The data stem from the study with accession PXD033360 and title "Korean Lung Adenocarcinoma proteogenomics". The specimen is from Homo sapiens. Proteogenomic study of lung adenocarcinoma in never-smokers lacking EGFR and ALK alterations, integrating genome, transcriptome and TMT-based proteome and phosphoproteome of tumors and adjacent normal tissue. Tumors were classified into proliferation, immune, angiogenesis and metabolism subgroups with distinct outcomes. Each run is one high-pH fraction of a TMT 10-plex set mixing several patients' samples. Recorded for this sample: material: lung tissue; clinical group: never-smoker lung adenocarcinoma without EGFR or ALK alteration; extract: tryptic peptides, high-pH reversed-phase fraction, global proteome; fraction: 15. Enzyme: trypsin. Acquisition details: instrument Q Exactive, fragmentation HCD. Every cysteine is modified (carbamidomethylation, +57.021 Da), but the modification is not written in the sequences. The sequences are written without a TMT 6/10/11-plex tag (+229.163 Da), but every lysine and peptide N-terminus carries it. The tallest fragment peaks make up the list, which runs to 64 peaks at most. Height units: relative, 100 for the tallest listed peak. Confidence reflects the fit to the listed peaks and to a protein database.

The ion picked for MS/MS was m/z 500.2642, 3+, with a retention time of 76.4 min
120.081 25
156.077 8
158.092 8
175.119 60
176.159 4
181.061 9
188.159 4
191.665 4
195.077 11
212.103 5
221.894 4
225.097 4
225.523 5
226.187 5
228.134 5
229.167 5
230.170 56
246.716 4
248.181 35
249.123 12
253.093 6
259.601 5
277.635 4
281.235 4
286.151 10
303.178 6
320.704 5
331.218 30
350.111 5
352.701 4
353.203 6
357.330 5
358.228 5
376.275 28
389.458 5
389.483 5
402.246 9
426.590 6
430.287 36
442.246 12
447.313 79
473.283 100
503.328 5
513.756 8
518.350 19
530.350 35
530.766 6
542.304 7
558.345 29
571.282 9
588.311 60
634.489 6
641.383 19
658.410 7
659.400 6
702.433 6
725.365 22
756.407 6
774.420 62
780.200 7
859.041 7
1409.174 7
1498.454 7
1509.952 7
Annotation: [(158.092, "y1-NH3"), (175.119, "y1"), (225.097, "int DH-CO"), (228.134, "int VQ"), (230.170, "cleaved tag"), (253.093, "int DH"), (286.151, "y2-NH3"), (303.178, "y2"), (331.218, "b1"), (402.246, "y3"), (430.287, "b2"), (473.283, "y4"), (513.756, "b7^2+"), (530.350, "a3"), (558.345, "b3"), (571.282, "y5-NH3"), (588.311, "y5"), (641.383, "b4-H2O"), (725.365, "y6"), (756.407, "b5-H2O"), (774.420, "b5")]
Plausible peptides:
  TVQTDHN(+0.98)AVQR, probability 99%
PTMs: deamidation on N7
Monoisotopic mass: 1497.7739 Da
Precursor error: -2.1 ppm
Bonds covered: 9 of 10
Protein match: AP-1 complex subunit gamma-1 (AP1G1, O43747)
Residues: 335-345
Organism: Homo sapiens
Order not shown by the fragments: T4-D5